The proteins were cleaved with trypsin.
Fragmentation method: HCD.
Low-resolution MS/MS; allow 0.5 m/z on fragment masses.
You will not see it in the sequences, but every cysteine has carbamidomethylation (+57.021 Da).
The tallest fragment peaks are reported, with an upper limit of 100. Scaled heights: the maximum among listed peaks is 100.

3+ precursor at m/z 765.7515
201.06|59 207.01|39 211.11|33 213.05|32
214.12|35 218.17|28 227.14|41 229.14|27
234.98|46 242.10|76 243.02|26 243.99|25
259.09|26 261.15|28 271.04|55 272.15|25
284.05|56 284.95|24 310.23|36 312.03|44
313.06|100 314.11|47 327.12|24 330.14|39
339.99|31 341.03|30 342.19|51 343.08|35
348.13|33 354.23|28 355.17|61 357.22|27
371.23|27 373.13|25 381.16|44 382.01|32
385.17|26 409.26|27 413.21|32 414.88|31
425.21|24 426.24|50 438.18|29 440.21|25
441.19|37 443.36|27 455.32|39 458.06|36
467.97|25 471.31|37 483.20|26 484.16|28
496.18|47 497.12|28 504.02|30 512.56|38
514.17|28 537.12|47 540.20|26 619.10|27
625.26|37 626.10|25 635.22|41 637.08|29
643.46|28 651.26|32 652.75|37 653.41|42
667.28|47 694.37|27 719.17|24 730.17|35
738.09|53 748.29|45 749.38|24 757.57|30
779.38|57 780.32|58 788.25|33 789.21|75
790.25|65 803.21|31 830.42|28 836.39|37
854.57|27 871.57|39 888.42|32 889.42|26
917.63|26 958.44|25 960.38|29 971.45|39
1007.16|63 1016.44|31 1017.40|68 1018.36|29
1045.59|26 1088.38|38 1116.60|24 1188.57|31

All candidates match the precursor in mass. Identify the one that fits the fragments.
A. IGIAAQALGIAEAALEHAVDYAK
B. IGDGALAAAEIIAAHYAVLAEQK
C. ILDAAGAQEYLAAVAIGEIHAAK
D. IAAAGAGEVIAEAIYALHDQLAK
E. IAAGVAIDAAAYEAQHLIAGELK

Option A, IGIAAQALGIAEAALEHAVDYAK. Match counts for b and y ions: 17 for A, 2 for B, 9 for C, 5 for D and 7 for E.

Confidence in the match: near certain, 99%
Assigned peaks: 218.17 is y2; 284.05 is b3; 355.17 is b4; 381.16 is y3; 426.24 is b5; 496.18 is y4; 625.26 is b7; 694.37 is y13^2; 779.38 is y15^2; 803.21 is y7; 836.39 is y16^2; 871.57 is y17^2; 958.44 is b20^2; 971.45 is y19^2; 1045.59 is y9; 1116.60 is y10